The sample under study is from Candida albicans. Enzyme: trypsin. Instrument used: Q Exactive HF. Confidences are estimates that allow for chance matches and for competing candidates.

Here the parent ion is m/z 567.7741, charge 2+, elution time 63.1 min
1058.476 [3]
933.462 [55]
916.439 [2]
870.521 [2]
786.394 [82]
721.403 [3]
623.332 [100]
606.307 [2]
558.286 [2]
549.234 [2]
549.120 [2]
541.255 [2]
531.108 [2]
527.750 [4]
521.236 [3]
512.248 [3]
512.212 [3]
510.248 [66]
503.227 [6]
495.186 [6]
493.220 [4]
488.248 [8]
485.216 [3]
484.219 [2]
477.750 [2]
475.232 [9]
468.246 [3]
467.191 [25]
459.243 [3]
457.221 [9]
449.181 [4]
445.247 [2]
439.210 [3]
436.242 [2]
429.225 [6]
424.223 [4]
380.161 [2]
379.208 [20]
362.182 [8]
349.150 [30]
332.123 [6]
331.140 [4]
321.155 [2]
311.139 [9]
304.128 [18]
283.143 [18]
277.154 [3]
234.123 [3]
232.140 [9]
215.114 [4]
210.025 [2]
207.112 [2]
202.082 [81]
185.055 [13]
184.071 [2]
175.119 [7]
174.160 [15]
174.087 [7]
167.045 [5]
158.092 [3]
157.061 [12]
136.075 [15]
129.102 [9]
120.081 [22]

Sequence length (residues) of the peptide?
9 residues.

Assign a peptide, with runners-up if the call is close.
SNFYIMFGR (near certain)

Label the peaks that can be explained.
120.081 F immonium
136.075 Y immonium
158.092 y1-NH3
174.087 a2
175.119 y1
184.071 b2-H2O
185.055 b2-NH3
202.082 b2
215.114 y2-NH3
232.140 y2
277.154 int YI
283.143 int FY-CO
311.139 int FY
321.155 a3
331.140 b3-H2O
332.123 b3-NH3
349.150 b3
362.182 y3-NH3
379.208 y3
424.223 int FYI
484.219 a4
493.220 y4-NH3
495.186 b4-NH3
510.248 y4
512.212 b4
606.307 y5-NH3
623.332 y5
786.394 y6
916.439 y7-NH3
933.462 y7

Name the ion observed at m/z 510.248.
For m/z 510.248, the assignment is y4: the last 4 residues (MFGR), charge 1+.

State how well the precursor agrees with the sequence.
theoretical_mz=567.7737; error=+0.7 ppm.

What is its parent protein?
Crh-like protein CRH11 (CRH11, Q5AFA2), residues 85 to 93.

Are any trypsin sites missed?
No site was missed.